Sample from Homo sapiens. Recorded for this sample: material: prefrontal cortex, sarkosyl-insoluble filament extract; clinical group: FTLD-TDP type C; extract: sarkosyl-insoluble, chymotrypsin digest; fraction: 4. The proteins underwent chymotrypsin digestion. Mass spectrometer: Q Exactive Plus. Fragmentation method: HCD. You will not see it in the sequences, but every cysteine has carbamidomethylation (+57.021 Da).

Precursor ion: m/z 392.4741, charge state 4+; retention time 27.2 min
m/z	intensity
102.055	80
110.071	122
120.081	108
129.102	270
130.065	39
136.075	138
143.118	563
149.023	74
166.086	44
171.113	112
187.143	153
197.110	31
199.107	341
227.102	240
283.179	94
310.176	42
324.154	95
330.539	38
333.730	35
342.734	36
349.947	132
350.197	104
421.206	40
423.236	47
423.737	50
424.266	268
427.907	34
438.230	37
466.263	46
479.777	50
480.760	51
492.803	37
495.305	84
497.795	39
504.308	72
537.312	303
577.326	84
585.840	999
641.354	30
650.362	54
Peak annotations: Imm-E at 102.055 | Imm-Y at 136.075 | a2 at 143.118 | b2 at 171.113 | int. PE-28 at 199.107 | int. PE at 227.102 | y6^3 at 283.179 | y2 at 310.176 | int. PEP at 324.154 | y11^4 at 349.947 | y11^4 M+1 at 350.197 | int. PEPP at 421.206 | y6^2 at 424.266 | y11^3 at 466.263 | y7-18^2 at 479.777 | y8^2 at 537.312 | y9-17^2 at 577.326 | y9^2 at 585.840 | y10-18^2 at 641.354 | y10^2 at 650.362
Candidate: GIPEPPEPKRRKY
ID confidence: secure, 99%
Modifications: none; Share of listed intensity explained: 73%; Bond coverage: 6 of 12; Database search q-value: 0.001; Protein's organism: Homo sapiens; Observed mass: 1565.867 Da; Order not fixed by the main ion series: G1-I2, P6-E7, P8-R11, K12-Y13